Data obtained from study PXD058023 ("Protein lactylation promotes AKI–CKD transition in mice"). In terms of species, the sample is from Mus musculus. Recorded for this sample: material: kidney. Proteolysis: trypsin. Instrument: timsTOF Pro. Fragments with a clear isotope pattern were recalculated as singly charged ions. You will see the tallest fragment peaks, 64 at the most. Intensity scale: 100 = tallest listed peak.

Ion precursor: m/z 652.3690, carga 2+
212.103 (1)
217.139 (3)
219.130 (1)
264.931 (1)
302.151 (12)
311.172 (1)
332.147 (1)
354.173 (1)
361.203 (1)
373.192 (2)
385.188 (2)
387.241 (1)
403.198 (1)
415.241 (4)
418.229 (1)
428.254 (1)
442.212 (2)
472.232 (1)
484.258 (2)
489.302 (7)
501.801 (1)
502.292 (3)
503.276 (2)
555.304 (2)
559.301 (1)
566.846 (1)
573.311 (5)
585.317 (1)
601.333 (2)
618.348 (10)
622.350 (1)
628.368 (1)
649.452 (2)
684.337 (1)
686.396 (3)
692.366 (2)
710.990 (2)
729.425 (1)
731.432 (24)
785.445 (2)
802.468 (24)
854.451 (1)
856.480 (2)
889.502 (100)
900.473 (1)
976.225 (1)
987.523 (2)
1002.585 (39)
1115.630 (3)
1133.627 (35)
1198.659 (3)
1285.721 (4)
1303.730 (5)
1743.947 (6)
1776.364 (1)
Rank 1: AVMISAIEK[hydroxyisobutyryl]QK - 0.75 / AVMISAIEKQK[hydroxyisobutyryl] - 0.10
Localization is not certain.
Protein's organism: Mus musculus
Neutral mass: 1302.723 Da
Explained peaks (best match): 302.151 -> b3, 387.241 -> a4, 415.241 -> b4, 484.258 -> b5-18, 489.302 -> y3, 501.801 -> y8^2, 555.304 -> b6-18, 573.311 -> b6, 618.348 -> y4, 686.396 -> b7, 731.432 -> y5, 785.445 -> y6-17, 802.468 -> y6, 889.502 -> y7, 1002.585 -> y8, 1115.630 -> y9-18, 1133.627 -> y9, 1303.730 -> parent